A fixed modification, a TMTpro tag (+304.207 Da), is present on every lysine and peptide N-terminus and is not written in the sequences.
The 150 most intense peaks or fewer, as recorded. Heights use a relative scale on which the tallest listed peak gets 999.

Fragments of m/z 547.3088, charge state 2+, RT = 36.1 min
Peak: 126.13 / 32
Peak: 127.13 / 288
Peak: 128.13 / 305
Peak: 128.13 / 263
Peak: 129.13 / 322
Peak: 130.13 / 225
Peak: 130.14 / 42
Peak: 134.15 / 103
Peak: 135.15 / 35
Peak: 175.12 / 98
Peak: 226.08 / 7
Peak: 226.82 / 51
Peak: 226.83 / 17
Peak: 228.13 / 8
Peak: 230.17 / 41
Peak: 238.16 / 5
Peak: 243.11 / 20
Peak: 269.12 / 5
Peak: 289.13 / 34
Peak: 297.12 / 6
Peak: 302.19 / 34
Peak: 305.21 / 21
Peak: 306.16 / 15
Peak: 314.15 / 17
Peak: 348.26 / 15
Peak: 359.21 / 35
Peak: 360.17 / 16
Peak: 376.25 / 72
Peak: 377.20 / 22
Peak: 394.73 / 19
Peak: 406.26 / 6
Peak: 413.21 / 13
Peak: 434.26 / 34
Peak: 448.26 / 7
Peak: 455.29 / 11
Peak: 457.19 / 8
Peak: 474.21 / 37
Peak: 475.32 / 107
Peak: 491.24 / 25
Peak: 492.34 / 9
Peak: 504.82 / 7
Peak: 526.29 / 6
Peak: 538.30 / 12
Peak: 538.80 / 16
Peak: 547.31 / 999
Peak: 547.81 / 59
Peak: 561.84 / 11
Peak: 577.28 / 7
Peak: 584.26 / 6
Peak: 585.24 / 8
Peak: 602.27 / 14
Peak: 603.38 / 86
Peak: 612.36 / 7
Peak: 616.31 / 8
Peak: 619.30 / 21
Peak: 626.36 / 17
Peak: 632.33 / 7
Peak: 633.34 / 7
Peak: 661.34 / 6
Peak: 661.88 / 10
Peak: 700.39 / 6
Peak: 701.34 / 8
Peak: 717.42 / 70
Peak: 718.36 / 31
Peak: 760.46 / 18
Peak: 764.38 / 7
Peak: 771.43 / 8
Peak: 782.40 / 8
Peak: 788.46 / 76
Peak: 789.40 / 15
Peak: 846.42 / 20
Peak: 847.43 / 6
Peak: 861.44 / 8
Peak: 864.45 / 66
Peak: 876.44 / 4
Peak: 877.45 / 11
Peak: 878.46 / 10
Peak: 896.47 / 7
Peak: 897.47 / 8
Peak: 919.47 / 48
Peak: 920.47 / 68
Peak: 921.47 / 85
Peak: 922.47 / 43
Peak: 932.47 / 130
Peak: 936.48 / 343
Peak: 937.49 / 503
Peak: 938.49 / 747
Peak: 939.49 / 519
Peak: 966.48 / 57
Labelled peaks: 126.13 is reporter | 127.13 is reporter | 128.13 is reporter | 128.13 is reporter | 129.13 is reporter | 130.13 is reporter | 130.14 is reporter | 134.15 is reporter | 135.15 is reporter | 175.12 is y1 | 289.13 is y2-NH3 | 305.21 is tag ion | 306.16 is y2 | 314.15 is int QNA | 348.26 is a1 | 360.17 is y3-NH3 | 376.25 is b1 | 377.20 is y3 | 413.21 is int VQNA | 474.21 is y4-NH3 | 475.32 is b2 | 491.24 is y4 | 538.30 is p-H2O^2 | 538.80 is p-NH3^2 | 547.31 is p^2 | 547.81 is p^2 13C | 602.27 is y5-NH3 | 603.38 is b3 | 619.30 is y5 | 700.39 is b4-NH3 | 701.34 is y6-NH3 | 717.42 is b4 | 718.36 is y6 | 760.46 is a5 | 771.43 is b5-NH3 | 788.46 is b5
Potential peptides:
1. AVQNAMR (prob. 0.99)
Monoisotopic mass: 1092.6035 Da
Observed mass: 1092.603 Da
Residues whose order the peaks leave open: none

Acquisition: The digestion used trypsin. Source instrument: Orbitrap Fusion Lumos.